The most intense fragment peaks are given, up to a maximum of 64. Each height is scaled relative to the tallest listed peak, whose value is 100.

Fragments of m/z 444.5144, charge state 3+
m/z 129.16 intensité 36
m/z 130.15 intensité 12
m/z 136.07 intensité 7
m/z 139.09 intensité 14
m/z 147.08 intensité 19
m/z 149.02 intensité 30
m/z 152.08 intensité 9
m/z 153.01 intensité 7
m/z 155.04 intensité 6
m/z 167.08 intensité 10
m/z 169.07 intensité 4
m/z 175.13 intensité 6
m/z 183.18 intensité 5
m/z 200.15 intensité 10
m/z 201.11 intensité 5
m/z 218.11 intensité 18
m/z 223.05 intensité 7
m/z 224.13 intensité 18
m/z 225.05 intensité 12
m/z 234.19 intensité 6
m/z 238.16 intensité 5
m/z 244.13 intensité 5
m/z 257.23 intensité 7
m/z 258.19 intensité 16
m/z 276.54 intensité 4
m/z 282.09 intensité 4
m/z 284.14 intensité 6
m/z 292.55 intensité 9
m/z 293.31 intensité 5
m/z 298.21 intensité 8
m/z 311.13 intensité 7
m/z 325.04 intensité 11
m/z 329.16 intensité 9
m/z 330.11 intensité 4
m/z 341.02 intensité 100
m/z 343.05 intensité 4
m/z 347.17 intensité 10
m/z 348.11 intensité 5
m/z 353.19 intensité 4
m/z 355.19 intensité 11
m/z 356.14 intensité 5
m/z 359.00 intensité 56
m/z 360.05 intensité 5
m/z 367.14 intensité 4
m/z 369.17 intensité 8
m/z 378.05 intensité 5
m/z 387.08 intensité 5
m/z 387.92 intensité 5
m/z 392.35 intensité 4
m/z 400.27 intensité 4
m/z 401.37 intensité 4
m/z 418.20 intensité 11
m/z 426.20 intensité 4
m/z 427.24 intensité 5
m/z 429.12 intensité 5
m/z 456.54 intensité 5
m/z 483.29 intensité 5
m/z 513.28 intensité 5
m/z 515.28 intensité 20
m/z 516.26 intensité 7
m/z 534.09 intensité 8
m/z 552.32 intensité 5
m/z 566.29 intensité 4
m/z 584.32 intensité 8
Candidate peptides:
1. S(ph)PGEAKS(ph)PAEAK	0.99
Formula: C49H84N14O25P2 | Calculated monoisotopic mass: 1330.5207 Da | Intensity explained: 30% | Backbone bonds with an ion: 5 of 11 | Taxon: Mus musculus | Measured neutral mass: 1330.521 Da
Peak labels:
| m/z | ion |
|---|---|
| 129.16 | y1-H2O |
| 515.28 | y5 |
| 147.08 | y1 |
| 218.11 | y2 |
| 224.13 | b3-H3PO4 |
| 258.19 | y5++ |
| 418.20 | y4 |
| 347.17 | y3 |
| 167.08 | b2-H3PO4 |
| 200.15 | y2-H2O |
| 329.16 | y3-H2O |
| 584.32 | y6-H3PO4 or b11-H2O++ |
| 516.26 | y5 iso1 |
| 552.32 | b6-H3PO4 |
| 353.19 | b4-H3PO4 |

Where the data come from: Material from Mus musculus was analysed. Instrument used: Orbitrap Fusion Lumos. MS2 resolution: low (0.5 m/z tolerance).